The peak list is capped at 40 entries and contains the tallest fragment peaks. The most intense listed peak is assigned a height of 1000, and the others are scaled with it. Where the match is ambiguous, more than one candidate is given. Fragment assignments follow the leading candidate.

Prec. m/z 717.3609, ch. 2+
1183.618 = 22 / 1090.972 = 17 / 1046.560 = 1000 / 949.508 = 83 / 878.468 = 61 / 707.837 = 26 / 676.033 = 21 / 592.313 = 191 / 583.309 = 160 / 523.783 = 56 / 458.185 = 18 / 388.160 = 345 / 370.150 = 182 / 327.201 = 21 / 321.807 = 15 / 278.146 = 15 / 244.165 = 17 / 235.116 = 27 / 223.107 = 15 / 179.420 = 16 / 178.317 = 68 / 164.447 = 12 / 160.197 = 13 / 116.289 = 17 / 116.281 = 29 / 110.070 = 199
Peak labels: y7 at 878.47, y8 +A at 949.51, y9 +P at 1046.56, y9++ at 523.78, y10 +H at 1183.62, y10++ at 592.31, b3 +SYH at 388.16, y10-H2O++ at 583.31, b3-H2O at 370.15, a2 at 223.11, int. HP at 235.12, immonium H at 110.07
Rank 1: SYHPASEVFLQR
Confidence: probable, 90%
Modified residues: none | Chemical formula: C65H96N18O19 | Share of listed intensity explained: 88% | Cleavages seen: 4 of 11 | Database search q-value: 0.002 | Observed mass: 1432.707 Da | Cleavage: one end was not made by the enzyme

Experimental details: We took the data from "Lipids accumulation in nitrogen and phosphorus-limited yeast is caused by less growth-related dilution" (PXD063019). Organisms in this study: Yarrowia lipolytica and Rhodotorula toruloides. Experimental condition: strain: IFO0880; material: cells; method: label-free data-dependent acquisition, Orbitrap Fusion Lumos. Enzyme: trypsin. The experiment used HCD for fragmentation.